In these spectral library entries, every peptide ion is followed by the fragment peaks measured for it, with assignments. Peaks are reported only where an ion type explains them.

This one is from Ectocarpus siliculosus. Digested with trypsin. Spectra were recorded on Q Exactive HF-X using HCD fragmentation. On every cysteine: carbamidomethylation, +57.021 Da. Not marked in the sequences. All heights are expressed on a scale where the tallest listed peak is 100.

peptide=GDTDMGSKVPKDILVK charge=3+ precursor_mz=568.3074
911.588:10% (y8)
812.525:59% (y7)
765.930:16% (y14^2)
715.404:30% (y13^2)
657.896:45% (y12^2)
592.376:33% (y11^2)
587.377:8% (y5)
562.300:8% (precursor-H2O^3)
510.956:9% (y14^3)
472.349:13% (y4)
406.766:25% (y7^2)
389.130:10% (b4)
372.226:15% (int GSKV)
371.120:10% (b4-H2O)
285.185:15% (y5-H2O^2)
274.103:11% (b3)
273.155:9% (int GSK)
256.093:10% (b3-H2O)
246.177:22% (y2)
173.056:40% (b2)
147.113:51% (y1)
145.061:21% (a2)
130.087:31% (y1-NH3)
129.103:100% (y1-H2O)
How sure: very strong, 99%

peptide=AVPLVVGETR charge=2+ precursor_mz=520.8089
870.504:24% (y8)
773.451:23% (y7)
660.368:78% (y6)
561.299:56% (y5)
462.230:37% (y4)
435.755:60% (y8^2)
409.280:6% (int VPLV)
310.213:44% (int VPL)
276.166:28% (y2)
268.166:7% (b3)
175.119:37% (y1)
171.113:24% (b2)
158.092:5% (y1-NH3)
143.118:66% (a2)
112.087:4% (immonium R-NH3)
102.055:21% (immonium E)
86.097:100% (immonium L/I)
84.045:14% (immonium E-H2O)
74.061:13% (immonium T)
72.081:68% (immonium V)
How sure: very strong, 99%

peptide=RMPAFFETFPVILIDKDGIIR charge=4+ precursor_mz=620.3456
1351.835:18% (y12)
1254.782:7% (y11)
1155.709:28% (y10)
1042.625:45% (y9)
980.462:17% (b8)
962.456:25% (b8-H2O)
929.541:45% (y8)
879.419:28% (b7)
855.993:7% (y15-H2O^2)
851.425:6% (a7)
816.458:43% (y7)
800.479:13% (y14^2)
749.956:20% (y13^2)
701.432:21% (y6)
676.419:100% (y12^2)
627.892:11% (y11^2)
603.304:100% (b5)
578.360:25% (y10^2)
575.313:34% (a5)
573.336:15% (y5)
536.383:4% (int PVILI)
521.818:11% (y9^2)
490.737:5% (b8^2)
481.730:4% (b8-H2O^2)
465.276:7% (y8^2)
458.309:27% (y4)
456.238:44% (b4)
451.616:9% (y12^3 isotope)
451.282:8% (y12^3)
428.246:11% (a4)
423.296:15% (int PVIL)
375.692:5% (b6^2)
344.197:5% (int FPV)
310.213:35% (int PVI)
288.148:7% (b2)
277.119:12% (int FE)
249.124:12% (int TF)
245.129:5% (int FP)
227.176:6% (int IL)
221.128:14% (int TF-CO)
217.133:4% (int FP-CO)
213.160:6% (int VI)
199.181:8% (int IL-CO)
197.129:52% (int PV)
175.119:19% (y1)
How sure: very strong, 99%

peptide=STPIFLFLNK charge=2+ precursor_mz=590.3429
991.599:14% (y8)
894.550:14% (y7)
781.461:50% (y6)
634.395:12% (y5)
618.368:8% (int PIFLF)
521.310:18% (y4)
496.303:25% (y8^2)
471.298:9% (int PIFL)
408.230:10% (int FLF)
374.242:10% (y3)
358.213:16% (int PIF)
286.140:4% (b3)
268.129:4% (b3-H2O)
261.157:25% (y2)
244.130:5% (y2-NH3)
243.145:3% (y2-H2O)
189.087:19% (b2)
161.092:28% (a2)
147.113:17% (y1)
130.087:5% (y1-NH3)
129.103:32% (y1-H2O)
120.081:39% (immonium F)
86.097:100% (immonium L/I)
84.081:12% (immonium K-NH3)
How sure: very strong, 99%